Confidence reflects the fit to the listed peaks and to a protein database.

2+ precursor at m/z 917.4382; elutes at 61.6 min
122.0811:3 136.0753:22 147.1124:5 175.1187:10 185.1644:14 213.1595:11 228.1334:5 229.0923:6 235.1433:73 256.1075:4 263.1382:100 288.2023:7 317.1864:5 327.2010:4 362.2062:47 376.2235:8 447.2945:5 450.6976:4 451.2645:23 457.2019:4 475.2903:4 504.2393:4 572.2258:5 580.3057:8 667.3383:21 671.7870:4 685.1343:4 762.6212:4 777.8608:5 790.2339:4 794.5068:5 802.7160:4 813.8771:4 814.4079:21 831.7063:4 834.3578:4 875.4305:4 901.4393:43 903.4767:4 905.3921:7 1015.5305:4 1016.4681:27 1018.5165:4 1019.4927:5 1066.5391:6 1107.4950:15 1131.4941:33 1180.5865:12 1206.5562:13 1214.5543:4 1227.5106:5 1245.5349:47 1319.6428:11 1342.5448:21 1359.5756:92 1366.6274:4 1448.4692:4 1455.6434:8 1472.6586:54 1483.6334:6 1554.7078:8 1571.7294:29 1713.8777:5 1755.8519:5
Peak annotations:
175.12,y(1)
288.20,y(2)
451.26,y(3)
580.31,y(4)
667.34,y(5)
814.41,y(6)
901.44,y(7)
1016.47,y(8)
1131.49,y(9)
1245.53,y(10)
1359.58,y(11)
1472.66,y(12)
1571.73,y(13)
263.14,b(2)
362.21,b(3)
475.29,b(4)
1342.54,y(11)-NH3
1455.64,y(12)-NH3
1554.71,y(13)-NH3
777.86,y(13)-NH3^2+
235.14,a(2)
447.29,a(4)
185.16,VL-CO internal
213.16,VL internal
228.13,LN internal
229.09,NN internal
327.20,VLN internal
457.20,LNND internal
136.08,Imm-Y
Best candidate: YVVLNNDDSFSEYLR
Estimated confidence: almost certain, 99%
Other candidates: n/a
Modified residues: none
Calculated mass: 1832.8581 Da
Mass error: +2.0 ppm
Bond coverage: 13 of 14
Taxon: Staphylococcus aureus
Probable co-eluting peptide: GMDIVIVTTANTDEEAR, charge 2, m/z 917.95; its peaks: y(4) 504.24, y(7) 834.36, y(8) 905.39, y(10) 1107.50, y(11) 1206.56, y(12) 1319.64

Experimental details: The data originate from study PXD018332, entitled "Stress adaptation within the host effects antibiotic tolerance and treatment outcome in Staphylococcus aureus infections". The origin of the sample is Staphylococcus aureus. Digestion: trypsin. Measurements were performed with Q Exactive as the instrument.